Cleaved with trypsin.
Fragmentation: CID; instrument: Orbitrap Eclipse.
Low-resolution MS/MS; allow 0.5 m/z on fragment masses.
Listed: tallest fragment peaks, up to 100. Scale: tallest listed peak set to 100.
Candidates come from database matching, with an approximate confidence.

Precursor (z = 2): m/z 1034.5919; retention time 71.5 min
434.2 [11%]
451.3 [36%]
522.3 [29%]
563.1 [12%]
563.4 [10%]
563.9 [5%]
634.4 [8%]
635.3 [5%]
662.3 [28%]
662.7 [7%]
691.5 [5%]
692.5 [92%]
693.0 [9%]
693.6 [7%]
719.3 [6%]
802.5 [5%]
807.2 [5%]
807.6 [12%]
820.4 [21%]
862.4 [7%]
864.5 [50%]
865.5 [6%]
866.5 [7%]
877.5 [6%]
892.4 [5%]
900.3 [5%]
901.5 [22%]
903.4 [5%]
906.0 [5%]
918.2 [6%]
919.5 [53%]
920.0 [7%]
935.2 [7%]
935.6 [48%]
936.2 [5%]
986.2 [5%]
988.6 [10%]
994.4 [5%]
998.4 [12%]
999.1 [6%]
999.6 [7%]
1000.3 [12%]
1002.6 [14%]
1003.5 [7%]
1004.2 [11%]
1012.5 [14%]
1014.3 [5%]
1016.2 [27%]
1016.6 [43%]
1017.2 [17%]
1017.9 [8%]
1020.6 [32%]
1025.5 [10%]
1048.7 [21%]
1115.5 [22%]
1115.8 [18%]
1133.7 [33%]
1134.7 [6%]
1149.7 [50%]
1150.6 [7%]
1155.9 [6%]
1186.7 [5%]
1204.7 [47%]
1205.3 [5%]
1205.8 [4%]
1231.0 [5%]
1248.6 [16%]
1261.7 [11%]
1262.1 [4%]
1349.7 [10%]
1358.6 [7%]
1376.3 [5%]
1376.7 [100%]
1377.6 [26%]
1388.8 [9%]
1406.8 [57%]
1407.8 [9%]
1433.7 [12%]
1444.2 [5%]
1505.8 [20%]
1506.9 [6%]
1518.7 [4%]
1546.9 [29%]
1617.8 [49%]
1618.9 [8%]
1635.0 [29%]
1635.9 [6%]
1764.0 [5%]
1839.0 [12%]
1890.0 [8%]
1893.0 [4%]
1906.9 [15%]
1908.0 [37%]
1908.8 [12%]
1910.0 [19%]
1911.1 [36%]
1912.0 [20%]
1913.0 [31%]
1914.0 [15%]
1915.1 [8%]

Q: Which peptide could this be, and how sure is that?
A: (tmtpro)-EEVGTVTLAGDGIAK(tmtpro)
Certainty: 0.99

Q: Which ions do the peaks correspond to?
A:
1376.7: b11
692.5: y4
1406.8: y12
919.5: b6
864.5: y6
1149.7: y9
1617.8: b14
935.6: y7
1204.7: b9
451.3: y1
1133.7: b8
1020.6: b7
1546.9: b13
1635.0: y14
522.3: y2
662.3: b3
1377.6: b11 M+1
901.5: b6-H2O
1048.7: y8
820.4: b5
1505.8: y13
1248.6: y10
1002.6: b7-H2O
807.6: y5
1433.7: b12
434.2: b1
1261.7: b10
563.4: b2
1349.7: y11
1025.5: parent-H2O²⁺
1407.8: y12 M+1
1388.8: y12-H2O
1618.9: b14 M+1
634.4: a3
1358.6: b11-H2O
1150.6: y9 M+1
1003.5: b7-H2O M+1
865.5: y6 M+1
1635.9: y14 M+1
1134.7: b8 M+1
1506.9: y13 M+1
719.3: b4
802.5: b5-H2O
1186.7: b9-H2O

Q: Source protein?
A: ATP synthase subunit alpha (atpA, A0A291QG55), residues 30 to 44.

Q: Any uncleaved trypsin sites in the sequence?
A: None present.